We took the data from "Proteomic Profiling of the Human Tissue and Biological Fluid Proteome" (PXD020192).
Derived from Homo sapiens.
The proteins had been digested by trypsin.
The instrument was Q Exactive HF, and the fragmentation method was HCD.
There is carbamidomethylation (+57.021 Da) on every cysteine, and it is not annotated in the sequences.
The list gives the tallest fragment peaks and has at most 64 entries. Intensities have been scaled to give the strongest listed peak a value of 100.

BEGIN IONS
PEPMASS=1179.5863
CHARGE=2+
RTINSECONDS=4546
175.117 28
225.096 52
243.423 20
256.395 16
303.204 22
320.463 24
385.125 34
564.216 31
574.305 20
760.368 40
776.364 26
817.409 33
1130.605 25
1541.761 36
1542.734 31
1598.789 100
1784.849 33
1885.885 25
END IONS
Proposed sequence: KASWTWGPEGQGAILLVNCDR
Reliability: probable, 90%
Elemental formula: C104H160N30O31S | Mass error: -0.3 ppm | Explained intensity: 67% | Backbone bonds with an ion: 8 of 20 | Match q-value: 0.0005 | Source protein: Protein-arginine deiminase type-2 (PADI2, Q9Y2J8) | Location: 137-157 | Protein's organism: Homo sapiens | Precursor neutral mass: 2357.158 Da | Order not fixed by the main ion series: K1-W4, P8-Q11, G12-L15, L16-V17, N18-D20
What each peak is: 175.117 is y1, 564.216 is y4, 776.364 is y6, 1130.605 is y10, 1541.761 is y14, 1598.789 is y15, 1784.849 is y16, 1885.885 is y17, 574.305 is b5, 760.368 is b6, 817.409 is b7